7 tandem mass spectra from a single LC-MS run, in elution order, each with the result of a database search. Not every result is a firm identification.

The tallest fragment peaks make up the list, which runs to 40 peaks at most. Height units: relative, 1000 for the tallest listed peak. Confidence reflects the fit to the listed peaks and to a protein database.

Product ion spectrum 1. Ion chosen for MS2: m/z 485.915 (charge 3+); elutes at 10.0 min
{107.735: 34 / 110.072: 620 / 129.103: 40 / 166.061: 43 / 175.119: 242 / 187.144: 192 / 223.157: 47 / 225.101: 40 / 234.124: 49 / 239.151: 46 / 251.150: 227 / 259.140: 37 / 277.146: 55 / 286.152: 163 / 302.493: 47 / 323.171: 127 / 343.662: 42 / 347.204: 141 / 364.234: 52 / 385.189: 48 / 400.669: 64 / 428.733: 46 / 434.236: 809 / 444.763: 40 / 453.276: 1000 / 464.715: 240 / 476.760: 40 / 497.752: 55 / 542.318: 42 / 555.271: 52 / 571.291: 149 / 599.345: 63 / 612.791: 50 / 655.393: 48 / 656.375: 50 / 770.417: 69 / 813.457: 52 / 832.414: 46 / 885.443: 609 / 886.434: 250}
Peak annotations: 110.072 -> immonium H, 175.119 -> y1, 187.144 -> a2, 259.140 -> y2-NH3, 277.146 -> y5-H2O 2+, 286.152 -> y5 2+, 343.662 -> y6 2+, 347.204 -> y3, 434.236 -> y4, 555.271 -> b10 2+, 571.291 -> y5, 599.345 -> b5, 612.791 -> y11-NH3 2+, 656.375 -> b6, 770.417 -> b7, 885.443 -> b8
Likeliest peptide: TLRVQ[Deamidated]GNDHSATR
Confidence: 0.85
Alternative assignments: TLRVQGN[Deamidated]DHSATR [0.10]
The doubt is over which residue is modified.
Molecular formula: C58H98N22O22
From protein: Inter-alpha-trypsin inhibitor heavy chain H4 (ITIH4, Q14624)
Location: 896-908
Order not shown by the fragments: T1-Q5, A11-T12

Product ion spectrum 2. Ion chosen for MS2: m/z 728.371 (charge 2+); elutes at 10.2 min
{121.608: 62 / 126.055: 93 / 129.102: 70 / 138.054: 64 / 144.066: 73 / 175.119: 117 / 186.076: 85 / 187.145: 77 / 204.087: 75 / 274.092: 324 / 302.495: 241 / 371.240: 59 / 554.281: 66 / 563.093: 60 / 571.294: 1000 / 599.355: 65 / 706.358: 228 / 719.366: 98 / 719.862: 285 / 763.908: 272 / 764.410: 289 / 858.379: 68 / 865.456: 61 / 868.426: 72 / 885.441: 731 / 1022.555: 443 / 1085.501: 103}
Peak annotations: 175.119 -> y1, 187.145 -> a2, 371.240 -> b3, 571.294 -> y5, 599.355 -> b5, 719.366 -> precursor-H2O 2+, 885.441 -> b8, 1085.501 -> y10
Likeliest peptide: TLRVQ[Deamidated]GNDHSATR
Confidence: 0.60
Alternative assignments: TLRVQGN[Deamidated]DHSATR [0.10]
The doubt is over which residue is modified.

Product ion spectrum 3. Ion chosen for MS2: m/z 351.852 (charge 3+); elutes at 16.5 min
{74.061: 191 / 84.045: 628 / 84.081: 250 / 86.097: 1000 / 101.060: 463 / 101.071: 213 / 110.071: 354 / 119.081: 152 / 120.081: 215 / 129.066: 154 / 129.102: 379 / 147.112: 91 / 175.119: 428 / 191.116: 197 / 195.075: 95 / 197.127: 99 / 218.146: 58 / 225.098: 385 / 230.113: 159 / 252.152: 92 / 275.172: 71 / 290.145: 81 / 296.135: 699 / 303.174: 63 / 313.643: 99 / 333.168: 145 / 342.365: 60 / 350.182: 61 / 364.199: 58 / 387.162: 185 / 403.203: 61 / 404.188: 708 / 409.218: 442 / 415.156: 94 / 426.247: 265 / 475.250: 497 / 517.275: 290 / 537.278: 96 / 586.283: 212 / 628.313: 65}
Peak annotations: 84.045 -> immonium Q-NH3, 86.097 -> immonium L/I, 101.071 -> immonium Q, 110.071 -> immonium H, 175.119 -> y1, 225.098 -> b2, 290.145 -> y2, 296.135 -> b3, 387.162 -> y3-NH3, 404.188 -> y3, 409.218 -> b4, 475.250 -> y8-NH3 2+, 517.275 -> y4, 537.278 -> b5
Likeliest peptide: SHALQLNN[Deamidated]R
Confidence: 0.98
Alternative assignments: -
Molecular formula: C43H72N16O15
Order not shown by the fragments: S1-H2

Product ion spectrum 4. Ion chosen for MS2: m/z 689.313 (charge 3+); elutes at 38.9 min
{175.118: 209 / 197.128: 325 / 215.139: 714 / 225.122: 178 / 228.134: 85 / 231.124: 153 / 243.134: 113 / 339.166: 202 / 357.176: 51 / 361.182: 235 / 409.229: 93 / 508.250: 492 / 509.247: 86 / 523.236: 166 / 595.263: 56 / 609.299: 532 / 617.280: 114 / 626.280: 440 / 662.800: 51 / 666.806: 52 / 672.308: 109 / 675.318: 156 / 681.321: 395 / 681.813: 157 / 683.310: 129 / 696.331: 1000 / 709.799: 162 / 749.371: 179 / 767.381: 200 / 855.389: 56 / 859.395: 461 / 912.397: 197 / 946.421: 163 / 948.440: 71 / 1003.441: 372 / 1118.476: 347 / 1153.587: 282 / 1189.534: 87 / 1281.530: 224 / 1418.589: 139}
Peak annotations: 175.118 -> y1, 215.139 -> a2, 225.122 -> b2-H2O, 228.134 -> LN internal, 243.134 -> b2, 339.166 -> b3-H2O, 357.176 -> b3, 361.182 -> y3, 508.250 -> y4, 523.236 -> b8-H2O 2+, 595.263 -> b10-H2O 2+, 609.299 -> y5, 683.310 -> precursor-H2O 3+, 696.331 -> y6, 709.799 -> y12 2+, 767.381 -> b6-H2O, 855.389 -> y14 2+, 859.395 -> y7, 912.397 -> y15 2+, 946.421 -> y8, 948.440 -> b7, 1003.441 -> y9, 1118.476 -> y10, 1189.534 -> b10-H2O, 1281.530 -> y11, 1418.589 -> y12
Likeliest peptide: Q[Deamidated]LNYKHYDGSYSTFGER
Confidence: 0.98
Alternative assignments: -
Molecular formula: C92H128N24O31
From protein: Alpha-2-macroglobulin (A2M, P01023)
Location: 1015-1031
Order not shown by the fragments: Q1-L2, Y4-K5, G15-E16

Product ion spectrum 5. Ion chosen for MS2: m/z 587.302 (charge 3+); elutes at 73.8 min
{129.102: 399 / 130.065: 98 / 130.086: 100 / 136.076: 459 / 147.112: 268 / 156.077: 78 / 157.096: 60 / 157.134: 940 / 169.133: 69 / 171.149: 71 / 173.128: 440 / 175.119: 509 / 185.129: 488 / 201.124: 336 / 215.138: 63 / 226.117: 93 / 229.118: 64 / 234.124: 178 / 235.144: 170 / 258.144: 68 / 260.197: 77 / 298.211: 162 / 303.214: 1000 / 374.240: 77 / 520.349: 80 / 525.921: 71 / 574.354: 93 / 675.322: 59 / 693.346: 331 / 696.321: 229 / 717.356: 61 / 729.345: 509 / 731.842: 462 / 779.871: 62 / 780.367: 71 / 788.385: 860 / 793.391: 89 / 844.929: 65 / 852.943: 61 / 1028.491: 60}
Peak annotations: 136.076 -> immonium Y, 157.134 -> a2, 175.119 -> y1, 185.129 -> b2, 298.211 -> b3, 303.214 -> y2, 696.321 -> y12 2+, 731.842 -> y13 2+, 779.871 -> y14-NH3 2+, 780.367 -> y14-NH3 2+ 13C, 788.385 -> y14 2+, 793.391 -> b15 2+, 844.929 -> y15 2+
Likeliest peptide: ALLAYAFALAGNQDKR plus a potassium ion in place of a proton (+37.956 Da), site not determined
Confidence: 0.40
Alternative assignments: -

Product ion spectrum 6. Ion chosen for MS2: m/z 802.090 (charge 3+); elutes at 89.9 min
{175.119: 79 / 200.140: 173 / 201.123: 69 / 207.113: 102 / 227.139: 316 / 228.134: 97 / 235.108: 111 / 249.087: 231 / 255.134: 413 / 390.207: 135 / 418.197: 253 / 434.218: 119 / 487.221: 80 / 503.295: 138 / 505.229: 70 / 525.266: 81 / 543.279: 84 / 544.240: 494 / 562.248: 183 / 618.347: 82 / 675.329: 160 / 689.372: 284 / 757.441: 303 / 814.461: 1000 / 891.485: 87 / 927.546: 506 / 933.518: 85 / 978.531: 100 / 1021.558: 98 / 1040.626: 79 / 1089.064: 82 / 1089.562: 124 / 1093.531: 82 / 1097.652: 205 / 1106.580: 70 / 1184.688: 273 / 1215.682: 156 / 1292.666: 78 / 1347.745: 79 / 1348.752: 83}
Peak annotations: 175.119 -> y1, 200.140 -> a2, 228.134 -> b2, 1089.064 -> y19 2+, 1089.562 -> y19 2+ 13C, 1093.531 -> y9, 1106.580 -> b20-H2O 2+
Likeliest peptide: NLDLDSIIAEVKAQYEEIANR
Confidence: 0.25
Alternative assignments: -

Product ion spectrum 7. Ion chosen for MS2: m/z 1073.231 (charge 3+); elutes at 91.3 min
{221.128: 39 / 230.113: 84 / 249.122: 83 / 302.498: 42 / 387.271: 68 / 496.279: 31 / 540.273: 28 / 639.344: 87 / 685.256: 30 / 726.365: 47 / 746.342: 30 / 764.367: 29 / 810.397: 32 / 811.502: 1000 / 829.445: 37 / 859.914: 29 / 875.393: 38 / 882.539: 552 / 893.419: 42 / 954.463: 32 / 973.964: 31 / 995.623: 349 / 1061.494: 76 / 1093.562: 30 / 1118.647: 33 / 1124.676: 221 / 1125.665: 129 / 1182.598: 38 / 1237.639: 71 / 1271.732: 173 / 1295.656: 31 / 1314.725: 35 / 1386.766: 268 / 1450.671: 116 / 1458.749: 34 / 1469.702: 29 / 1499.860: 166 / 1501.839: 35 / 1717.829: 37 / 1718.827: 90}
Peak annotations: 221.128 -> a2, 249.122 -> b2, 387.271 -> y3, 496.279 -> PAVID internal, 746.342 -> b6-H2O, 764.367 -> b6, 810.397 -> b14 2+, 811.502 -> y7, 859.914 -> b15 2+, 875.393 -> b7-H2O, 882.539 -> y8, 893.419 -> b7, 973.964 -> b17 2+, 995.623 -> y9, 1061.494 -> b9-H2O, 1124.676 -> y10, 1271.732 -> y11, 1386.766 -> y12, 1499.860 -> y13, 1718.827 -> b15
Likeliest peptide: TFSEWLESVKEN[Deamidated]PAVIDFELAPIVDLVR
Confidence: 0.25
Alternative assignments: TFSEWLESVKENPAVIDFELAPIVDLVR picked at isotope +1 [0.20]
A deamidated peptide is hard to tell from a heavier isotope of the unmodified one.

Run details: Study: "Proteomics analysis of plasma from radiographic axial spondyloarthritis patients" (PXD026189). Species: Homo sapiens. Plasma proteomics of biologic-naive axial spondyloarthritis patients before and during treatment with the TNF inhibitor adalimumab, sampled at baseline, day 3-5, week 2 and week 14. Patients were classified as responders or non-responders by ASAS20 at week 14 to find markers of treatment effect and response. Experimental condition: material: depleted plasma; time: baseline; treatment: none (pre-treatment); clinical group: axial spondyloarthritis, responder. The protease here was trypsin. Spectrometer: Q Exactive HF.